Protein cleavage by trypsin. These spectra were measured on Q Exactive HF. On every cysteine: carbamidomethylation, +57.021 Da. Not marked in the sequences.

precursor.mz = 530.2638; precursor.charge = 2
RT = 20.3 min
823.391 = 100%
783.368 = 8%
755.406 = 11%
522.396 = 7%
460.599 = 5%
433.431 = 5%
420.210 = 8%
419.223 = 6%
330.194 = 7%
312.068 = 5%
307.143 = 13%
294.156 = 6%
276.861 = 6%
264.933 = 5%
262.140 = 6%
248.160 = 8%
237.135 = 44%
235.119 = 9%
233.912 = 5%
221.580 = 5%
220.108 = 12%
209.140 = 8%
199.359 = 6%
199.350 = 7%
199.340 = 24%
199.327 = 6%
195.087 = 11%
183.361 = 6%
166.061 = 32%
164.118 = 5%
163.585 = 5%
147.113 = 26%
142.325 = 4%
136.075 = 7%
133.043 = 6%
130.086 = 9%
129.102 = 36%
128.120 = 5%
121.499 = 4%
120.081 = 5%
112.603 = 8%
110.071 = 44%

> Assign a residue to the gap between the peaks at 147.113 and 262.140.
The peaks are 115.027 apart, matching aspartate (D) with residue mass 115.027.

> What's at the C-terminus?
Lysine (K)

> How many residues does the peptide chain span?
10 residues long.

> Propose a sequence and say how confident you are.
VHGAQFSADK
Posterior probability: 0.99
Competing matches: -

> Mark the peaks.
m/z 823.391: y8+
m/z 237.135: b2+
m/z 110.071: imm(H)
m/z 129.102: y1-H2O+
m/z 147.113: y1+
m/z 195.087: int HG
m/z 130.086: y1-NH3+
m/z 209.140: a2+
m/z 420.210: y4+
m/z 262.140: y2+
m/z 294.156: b3+
m/z 120.081: imm(F)